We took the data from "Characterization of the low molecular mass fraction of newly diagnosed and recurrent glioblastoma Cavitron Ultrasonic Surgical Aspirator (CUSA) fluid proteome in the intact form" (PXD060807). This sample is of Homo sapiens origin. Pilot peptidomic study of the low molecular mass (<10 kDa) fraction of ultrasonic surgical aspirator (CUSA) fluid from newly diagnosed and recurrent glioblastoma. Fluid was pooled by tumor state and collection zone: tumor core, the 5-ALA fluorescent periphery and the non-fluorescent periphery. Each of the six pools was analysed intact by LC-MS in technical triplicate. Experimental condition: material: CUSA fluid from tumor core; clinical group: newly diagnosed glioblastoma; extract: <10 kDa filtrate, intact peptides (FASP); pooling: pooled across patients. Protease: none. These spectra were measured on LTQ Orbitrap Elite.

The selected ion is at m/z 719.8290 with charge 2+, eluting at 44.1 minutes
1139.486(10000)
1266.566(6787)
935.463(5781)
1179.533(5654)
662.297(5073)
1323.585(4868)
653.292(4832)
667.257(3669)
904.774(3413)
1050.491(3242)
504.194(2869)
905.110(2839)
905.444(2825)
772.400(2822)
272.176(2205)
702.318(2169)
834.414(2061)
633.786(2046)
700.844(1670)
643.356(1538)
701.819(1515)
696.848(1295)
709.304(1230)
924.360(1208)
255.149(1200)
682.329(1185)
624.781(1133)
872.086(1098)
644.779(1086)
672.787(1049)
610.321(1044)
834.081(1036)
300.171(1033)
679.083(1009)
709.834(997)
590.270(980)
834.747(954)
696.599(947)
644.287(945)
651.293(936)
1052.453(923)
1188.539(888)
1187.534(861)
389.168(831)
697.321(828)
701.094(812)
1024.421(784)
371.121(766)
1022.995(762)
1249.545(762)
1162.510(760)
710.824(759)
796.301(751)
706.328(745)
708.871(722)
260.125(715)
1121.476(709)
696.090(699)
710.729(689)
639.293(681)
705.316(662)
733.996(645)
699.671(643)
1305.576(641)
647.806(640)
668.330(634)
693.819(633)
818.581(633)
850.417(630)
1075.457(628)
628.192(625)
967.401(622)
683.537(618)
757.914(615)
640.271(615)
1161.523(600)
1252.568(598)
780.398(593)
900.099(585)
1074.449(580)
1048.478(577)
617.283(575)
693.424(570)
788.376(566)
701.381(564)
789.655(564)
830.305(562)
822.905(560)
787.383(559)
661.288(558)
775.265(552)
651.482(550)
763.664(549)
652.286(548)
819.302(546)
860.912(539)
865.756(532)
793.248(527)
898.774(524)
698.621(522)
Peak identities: y_3 260.125 | y_4 389.168 | y_5 504.194 | y_6 667.257 | y_7 796.301 | y_8 924.360 | y_9 1052.453 | y_10 1139.486 | y_11 1252.568 | b_2 300.171 | b_5 643.356 | b_6 772.400 | b_7 935.463 | b_8 1050.491 | b_9 1179.533 | b_9^2 590.270 | b_10 1266.566 | b_10^2 633.786 | b_11 1323.585 | b_11^2 662.297 | y_10-H2O 1121.476 | b_9-H2O 1161.523 | b_9-NH3 1162.510 | b_10-NH3 1249.545 | b_10-H2O^2 624.781 | b_11-H2O 1305.576 | b_11-H2O^2 653.292 | a_2 272.176 | parent-H2O^2 710.824
Candidate: WISKQEYDESGP
Posterior probability: 0.99
Other candidates: n/a
Formula: C64H91N15O23; Calculated mass: 1437.6412 Da; Precursor mass error: +1.5 ppm; Observed mass: 1437.643 Da